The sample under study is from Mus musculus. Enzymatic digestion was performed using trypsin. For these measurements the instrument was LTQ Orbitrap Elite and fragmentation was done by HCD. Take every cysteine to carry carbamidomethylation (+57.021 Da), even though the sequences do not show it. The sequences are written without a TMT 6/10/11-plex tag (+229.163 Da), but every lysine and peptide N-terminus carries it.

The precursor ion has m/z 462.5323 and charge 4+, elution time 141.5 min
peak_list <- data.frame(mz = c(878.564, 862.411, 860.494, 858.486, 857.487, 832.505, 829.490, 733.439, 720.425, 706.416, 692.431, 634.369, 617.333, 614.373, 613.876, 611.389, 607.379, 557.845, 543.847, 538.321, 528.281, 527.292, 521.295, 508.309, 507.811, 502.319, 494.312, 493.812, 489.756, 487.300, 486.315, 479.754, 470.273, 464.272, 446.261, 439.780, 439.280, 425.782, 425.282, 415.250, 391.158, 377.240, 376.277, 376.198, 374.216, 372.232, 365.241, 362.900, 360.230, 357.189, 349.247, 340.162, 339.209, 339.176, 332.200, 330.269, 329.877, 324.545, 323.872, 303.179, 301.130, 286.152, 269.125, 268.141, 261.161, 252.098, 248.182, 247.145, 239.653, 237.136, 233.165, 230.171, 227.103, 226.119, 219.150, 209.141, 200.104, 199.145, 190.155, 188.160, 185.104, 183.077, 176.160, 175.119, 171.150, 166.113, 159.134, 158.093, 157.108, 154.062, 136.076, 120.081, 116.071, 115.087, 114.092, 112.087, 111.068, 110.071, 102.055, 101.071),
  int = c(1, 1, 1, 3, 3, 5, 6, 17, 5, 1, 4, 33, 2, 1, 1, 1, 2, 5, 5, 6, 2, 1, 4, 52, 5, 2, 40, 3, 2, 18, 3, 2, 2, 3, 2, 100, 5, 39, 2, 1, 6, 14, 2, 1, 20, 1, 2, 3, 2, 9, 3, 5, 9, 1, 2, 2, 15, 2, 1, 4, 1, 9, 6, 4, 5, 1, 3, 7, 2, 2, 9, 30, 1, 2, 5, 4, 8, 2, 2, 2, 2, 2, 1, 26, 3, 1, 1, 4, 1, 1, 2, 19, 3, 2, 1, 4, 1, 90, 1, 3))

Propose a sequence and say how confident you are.
FSGKHVVFIAQR
How sure: 0.99

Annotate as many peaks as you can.
439.780 b4(2+), 110.071 immonium H, 508.309 b5(2+), 634.369 y5, 230.171 cleaved tag, 175.119 y1, 374.216 y3, 120.081 immonium F, 487.300 y4, 733.439 y6, 377.240 b1, 233.165 int FI-28, 357.189 y3-17, 339.209 b5(3+), 286.152 y2-17, 200.104 int AQ, 247.145 int VF, 261.161 int FI, 832.505 y7, 219.150 int VF-28, 557.845 b6(2+), 158.093 y1-17, 303.179 y2, 521.295 b3, 112.087 immonium R-17, 209.141 int HV-28, 692.431 y10(2+), 101.071 immonium Q, 171.150 int VV-28, 464.272 b2, 349.247 a1, 199.145 int VV, 332.200 int FIA, 446.261 b2-18, 360.230 int VFI, 470.273 y4-17, 502.319 int SGK, 237.136 int HV, 607.379 b7(2+), 157.108 y1-18, 372.232 b6(3+)

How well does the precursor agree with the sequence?
The calculated m/z comes out at 462.5319, for an error of +1.0 ppm.

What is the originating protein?
Small ribosomal subunit protein eS7 (Rps7, P62082), residues 87 to 98.

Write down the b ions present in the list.
b1, b2, b3, b4, b5, b6 and b7.